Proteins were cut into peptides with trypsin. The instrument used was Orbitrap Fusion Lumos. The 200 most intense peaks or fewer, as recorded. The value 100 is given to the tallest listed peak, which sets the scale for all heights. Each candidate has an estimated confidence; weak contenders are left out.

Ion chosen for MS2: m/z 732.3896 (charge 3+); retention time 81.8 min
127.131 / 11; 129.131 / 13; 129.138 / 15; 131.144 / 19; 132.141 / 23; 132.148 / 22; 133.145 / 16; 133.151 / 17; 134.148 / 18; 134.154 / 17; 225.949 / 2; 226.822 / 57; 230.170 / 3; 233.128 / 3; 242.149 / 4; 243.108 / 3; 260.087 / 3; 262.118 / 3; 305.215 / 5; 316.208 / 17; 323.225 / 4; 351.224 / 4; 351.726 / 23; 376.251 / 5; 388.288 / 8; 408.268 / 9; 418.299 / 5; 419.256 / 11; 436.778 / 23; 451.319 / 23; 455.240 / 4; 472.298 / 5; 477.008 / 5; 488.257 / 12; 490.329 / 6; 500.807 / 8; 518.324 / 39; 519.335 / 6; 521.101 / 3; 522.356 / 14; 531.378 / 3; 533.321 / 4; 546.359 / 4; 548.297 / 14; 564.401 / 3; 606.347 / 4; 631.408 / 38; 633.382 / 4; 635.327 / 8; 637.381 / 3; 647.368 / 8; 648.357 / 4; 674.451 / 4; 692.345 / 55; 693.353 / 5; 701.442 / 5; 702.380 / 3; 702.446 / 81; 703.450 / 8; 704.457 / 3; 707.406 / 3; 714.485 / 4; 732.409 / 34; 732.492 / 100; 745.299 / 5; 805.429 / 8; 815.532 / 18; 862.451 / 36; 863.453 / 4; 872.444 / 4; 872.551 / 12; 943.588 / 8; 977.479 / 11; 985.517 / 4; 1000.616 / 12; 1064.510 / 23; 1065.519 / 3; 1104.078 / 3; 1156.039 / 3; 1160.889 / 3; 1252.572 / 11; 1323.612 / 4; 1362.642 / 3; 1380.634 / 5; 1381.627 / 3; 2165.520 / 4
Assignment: [+304.2071]-NVIAIGAGMSDGIGFGANAR
Assignment confidence: 0.99
Alternative assignments: none
PTMs: a TMTpro tag on the N-terminus | Chemical formula: C88[13C]7H156N26[15N]2O29S | Mass error: -0.9 ppm | Share of listed intensity explained: 57% | Bonds covered: 15 of 19 | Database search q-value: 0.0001 | Measured neutral mass: 2194.147 Da
Fragment assignments: 127.131 reporter ion | 129.131 reporter ion | 129.138 reporter ion | 131.144 reporter ion | 132.141 reporter ion | 132.148 reporter ion | 133.145 reporter ion | 133.151 reporter ion | 134.148 reporter ion | 134.154 reporter ion | 242.149 int(AIG) | 243.108 int(GAN) | 260.087 int(SDG) | 262.118 int(GFG) | 305.215 cleaved tag | 419.256 b1 | 488.257 y5 | 490.329 a2 | 518.324 b2 | 631.408 b3 | 635.327 y6 | 674.451 a4 | 692.345 y7 | 693.353 y7 13C | 702.446 b4 | 703.450 b4 13C | 704.457 b4 13C2 | 805.429 y8 | 815.532 b5 | 862.451 y9 | 863.453 y9 13C | 872.551 b6 | 943.588 b7 | 977.479 y10 | 1000.616 b8 | 1064.510 y11 | 1065.519 y11 13C | 1252.572 y13 | 1323.612 y14 | 1380.634 y15 | 1381.627 y15 13C